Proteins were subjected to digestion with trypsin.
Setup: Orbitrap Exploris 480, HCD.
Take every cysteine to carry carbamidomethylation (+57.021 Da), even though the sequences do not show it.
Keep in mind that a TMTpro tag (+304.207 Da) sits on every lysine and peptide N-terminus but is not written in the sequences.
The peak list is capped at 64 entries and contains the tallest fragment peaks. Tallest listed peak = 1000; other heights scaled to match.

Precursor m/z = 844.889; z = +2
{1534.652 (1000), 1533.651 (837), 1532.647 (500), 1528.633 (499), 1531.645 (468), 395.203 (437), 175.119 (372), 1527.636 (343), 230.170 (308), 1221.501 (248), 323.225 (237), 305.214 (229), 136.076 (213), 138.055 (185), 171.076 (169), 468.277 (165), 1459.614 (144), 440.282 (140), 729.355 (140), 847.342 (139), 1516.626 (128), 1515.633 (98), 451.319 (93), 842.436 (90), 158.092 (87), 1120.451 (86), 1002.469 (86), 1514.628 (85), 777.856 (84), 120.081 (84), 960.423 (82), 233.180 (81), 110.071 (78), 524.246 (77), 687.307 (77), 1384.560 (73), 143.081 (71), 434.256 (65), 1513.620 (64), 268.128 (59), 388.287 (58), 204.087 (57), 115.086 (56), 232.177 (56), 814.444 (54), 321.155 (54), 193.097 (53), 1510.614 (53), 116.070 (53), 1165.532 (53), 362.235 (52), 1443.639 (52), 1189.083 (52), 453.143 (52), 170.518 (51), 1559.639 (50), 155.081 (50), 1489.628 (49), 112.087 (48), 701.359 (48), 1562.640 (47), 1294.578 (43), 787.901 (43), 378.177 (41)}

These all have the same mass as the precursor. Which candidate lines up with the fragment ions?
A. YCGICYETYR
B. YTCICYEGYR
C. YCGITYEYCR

B fits best.

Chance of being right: 99%
Fragment annotation: 175.12 y1, 395.20 y3, 524.25 y4, 687.31 y5, 847.34 y6, 960.42 y7, 1120.45 y8, 1221.50 y9, 468.28 b1, 729.36 b3, 842.44 b4, 1002.47 b5, 1165.53 b6, 1294.58 b7, 158.09 y1-NH3, 321.16 y2-NH3, 378.18 y3-NH3, 440.28 a1, 701.36 a3, 814.44 a4, 453.14 int. CYE, 112.09 imm R-NH3, 136.08 imm Y, 305.21 intact tag